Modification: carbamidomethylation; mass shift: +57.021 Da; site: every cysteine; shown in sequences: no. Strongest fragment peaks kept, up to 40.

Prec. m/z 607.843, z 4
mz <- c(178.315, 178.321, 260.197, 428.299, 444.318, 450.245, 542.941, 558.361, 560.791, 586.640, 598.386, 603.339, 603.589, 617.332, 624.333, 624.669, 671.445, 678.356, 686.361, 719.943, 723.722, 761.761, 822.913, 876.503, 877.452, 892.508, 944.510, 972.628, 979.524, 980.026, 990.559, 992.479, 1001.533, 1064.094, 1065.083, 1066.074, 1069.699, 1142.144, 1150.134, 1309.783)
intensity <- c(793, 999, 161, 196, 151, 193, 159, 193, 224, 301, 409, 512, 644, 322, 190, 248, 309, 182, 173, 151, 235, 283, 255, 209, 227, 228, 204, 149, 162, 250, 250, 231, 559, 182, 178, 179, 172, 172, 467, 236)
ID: ERFDIQADKLTPTELLNALLK (prob. 99%)
Mods: none
Formula: C109H182N28O34
Calculated mass: 2427.3373 Da
Explained intensity: 61%
Observed mass: 2427.343 Da
Residues whose order the peaks leave open: D4-I5, Q6-A7, T11-E14, A18-L19, L20-K21
Peak labels: y2 (260.197) | y4 (444.318) | y5 (558.361) | y6 (671.445) | z4 (428.299) | z12 (1309.783) | z16 2+ (876.503) | z18 2+ (990.559) | z19 2+ (1064.094) | z20 2+ (1142.144) | z20 3+ (761.761) | b14 2+ (822.913) | b15 3+ (586.640) | b16 3+ (624.333) | b19 3+ (723.722) | c3 (450.245) | c5 (678.356) | c7 (877.452) | c8 (992.479) | c9 2+ (560.791) | c10 2+ (617.332) | c16 2+ (944.510) | c17 2+ (1001.533) | p-H2O 4+ (603.339) | p-NH3 4+ (603.589) | b16 3+ 13C (624.669)

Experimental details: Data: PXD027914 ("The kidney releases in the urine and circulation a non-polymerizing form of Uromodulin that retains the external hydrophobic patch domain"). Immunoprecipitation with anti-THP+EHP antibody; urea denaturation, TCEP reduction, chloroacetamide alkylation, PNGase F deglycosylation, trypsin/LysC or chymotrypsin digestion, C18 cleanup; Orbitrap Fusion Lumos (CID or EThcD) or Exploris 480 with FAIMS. Sample details: organism: Homo sapiens; method: Orbitrap Fusion Lumos, trypsin digest, EThcD. Protein cleavage by trypsin. Acquired with EThcD fragmentation.